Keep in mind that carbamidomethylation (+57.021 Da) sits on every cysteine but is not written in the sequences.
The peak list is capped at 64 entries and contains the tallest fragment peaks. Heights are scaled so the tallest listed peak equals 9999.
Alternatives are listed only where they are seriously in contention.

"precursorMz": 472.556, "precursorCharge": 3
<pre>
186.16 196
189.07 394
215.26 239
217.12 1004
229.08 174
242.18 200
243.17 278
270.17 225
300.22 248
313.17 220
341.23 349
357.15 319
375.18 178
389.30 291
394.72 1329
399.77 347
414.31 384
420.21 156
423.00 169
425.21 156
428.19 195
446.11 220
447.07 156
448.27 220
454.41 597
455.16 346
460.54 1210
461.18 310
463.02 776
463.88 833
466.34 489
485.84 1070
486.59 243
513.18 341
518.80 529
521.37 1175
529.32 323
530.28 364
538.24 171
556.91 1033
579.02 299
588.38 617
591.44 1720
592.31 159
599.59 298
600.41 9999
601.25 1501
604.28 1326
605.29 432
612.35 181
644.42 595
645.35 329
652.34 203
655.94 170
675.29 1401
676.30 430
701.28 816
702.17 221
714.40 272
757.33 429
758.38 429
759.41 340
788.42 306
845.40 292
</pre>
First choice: SESAAGDWVHTAGK (firm, 99%)
Modifications: none
Matched intensity: 43%
Protein: Calreticulin (KP509_13G021500, A0A8T2TC30)
Protein positions: 49-62
Species: Ceratopteris richardii
Observed mass: 1414.646 Da
Order not shown by the fragments: S1-E2, G6-D7, W8-V9, H10-K14
Assignments: [(217.12, "b2"), (357.15, "b4-H2O"), (399.77, "y7^2+"), (446.11, "b5"), (485.84, "y9^2+"), (513.18, "y5"), (521.37, "y10^2+"), (556.91, "y11^2+"), (591.44, "y12-H2O^2+"), (600.41, "y12^2+")]

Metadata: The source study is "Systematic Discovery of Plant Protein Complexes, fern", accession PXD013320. Species: Ceratopteris richardii. Sample details: run type: fraction series; material: frond extract; extract: native extract, size exclusion chromatography. Digestion was done with trypsin. The instrument was Orbitrap Fusion. Fragments were measured at unit resolution, so match them within 0.5 m/z.